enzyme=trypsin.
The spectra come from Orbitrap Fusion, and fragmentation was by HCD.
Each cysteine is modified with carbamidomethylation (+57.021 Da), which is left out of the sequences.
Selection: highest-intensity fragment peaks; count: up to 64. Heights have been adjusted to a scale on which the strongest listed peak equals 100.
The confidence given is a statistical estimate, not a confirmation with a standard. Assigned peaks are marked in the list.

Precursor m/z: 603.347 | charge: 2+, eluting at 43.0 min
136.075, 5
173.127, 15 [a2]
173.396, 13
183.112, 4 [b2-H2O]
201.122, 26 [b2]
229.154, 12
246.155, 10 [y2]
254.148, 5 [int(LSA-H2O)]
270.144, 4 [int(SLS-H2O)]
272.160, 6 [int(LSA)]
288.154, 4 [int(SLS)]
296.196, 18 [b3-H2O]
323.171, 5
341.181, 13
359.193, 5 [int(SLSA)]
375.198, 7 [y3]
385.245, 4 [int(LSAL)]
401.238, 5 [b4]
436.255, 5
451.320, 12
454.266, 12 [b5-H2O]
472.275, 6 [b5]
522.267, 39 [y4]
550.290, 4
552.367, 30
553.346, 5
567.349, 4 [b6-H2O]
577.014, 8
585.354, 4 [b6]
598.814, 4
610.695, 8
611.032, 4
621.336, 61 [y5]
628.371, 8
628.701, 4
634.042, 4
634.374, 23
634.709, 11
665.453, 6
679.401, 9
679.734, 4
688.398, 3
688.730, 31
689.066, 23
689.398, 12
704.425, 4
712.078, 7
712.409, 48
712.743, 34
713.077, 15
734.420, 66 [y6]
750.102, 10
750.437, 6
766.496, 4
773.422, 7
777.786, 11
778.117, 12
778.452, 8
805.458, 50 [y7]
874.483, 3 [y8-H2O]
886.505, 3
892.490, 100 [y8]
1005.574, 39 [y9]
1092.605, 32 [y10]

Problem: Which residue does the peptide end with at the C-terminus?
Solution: Arginine, i.e. R.

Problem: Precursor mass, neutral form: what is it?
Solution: It is 1204.679 Da, since (m/z − 1.00728) × 2 gives that value.

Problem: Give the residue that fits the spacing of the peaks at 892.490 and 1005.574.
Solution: The residue mass of leucine or isoleucine (L/I) is 113.084, which matches the gap of 113.084.

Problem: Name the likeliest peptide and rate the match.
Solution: LSLSALVFEAR (confidence 0.99)

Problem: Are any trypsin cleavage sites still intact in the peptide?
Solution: The peptide contains none.

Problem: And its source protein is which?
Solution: Inner membrane protein YccS (yccS2, A0A0D8FUN3), residues 238 to 248.

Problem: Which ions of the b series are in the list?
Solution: b2, b4, b5 and b6.